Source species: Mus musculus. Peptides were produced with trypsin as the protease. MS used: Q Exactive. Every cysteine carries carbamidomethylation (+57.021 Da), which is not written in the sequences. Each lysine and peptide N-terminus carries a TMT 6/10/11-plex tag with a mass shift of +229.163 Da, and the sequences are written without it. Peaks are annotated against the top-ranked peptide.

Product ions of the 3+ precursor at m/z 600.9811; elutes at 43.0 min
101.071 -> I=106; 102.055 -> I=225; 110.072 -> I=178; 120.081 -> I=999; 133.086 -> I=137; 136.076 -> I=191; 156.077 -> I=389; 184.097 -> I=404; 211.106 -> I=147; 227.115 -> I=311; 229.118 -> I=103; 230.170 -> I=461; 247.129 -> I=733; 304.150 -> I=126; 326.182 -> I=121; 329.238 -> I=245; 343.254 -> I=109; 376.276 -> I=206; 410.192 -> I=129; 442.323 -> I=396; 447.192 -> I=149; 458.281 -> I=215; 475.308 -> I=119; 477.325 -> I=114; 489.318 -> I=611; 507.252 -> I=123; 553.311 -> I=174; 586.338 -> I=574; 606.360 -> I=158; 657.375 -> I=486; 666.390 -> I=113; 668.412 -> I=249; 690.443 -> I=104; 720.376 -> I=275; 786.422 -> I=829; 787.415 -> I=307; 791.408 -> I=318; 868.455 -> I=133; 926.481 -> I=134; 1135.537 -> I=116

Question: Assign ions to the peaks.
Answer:
156.077 y1
227.115 y2
326.182 y3
553.311 y5
666.390 y6
868.455 y8
329.238 b1
458.281 b2
586.338 b3
657.375 b4
786.422 b5
1135.537 b8
229.118 DL internal
101.071 imm. Q
102.055 imm. E
110.072 imm. H
120.081 imm. F
230.170 intact tag

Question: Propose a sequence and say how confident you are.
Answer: VEQAEFSDLNLVAH
P(correct): 99%

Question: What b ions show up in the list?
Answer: b1, b2, b3, b4, b5 and b8.

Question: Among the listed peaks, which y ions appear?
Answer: y1, y2, y3, y5, y6 and y8.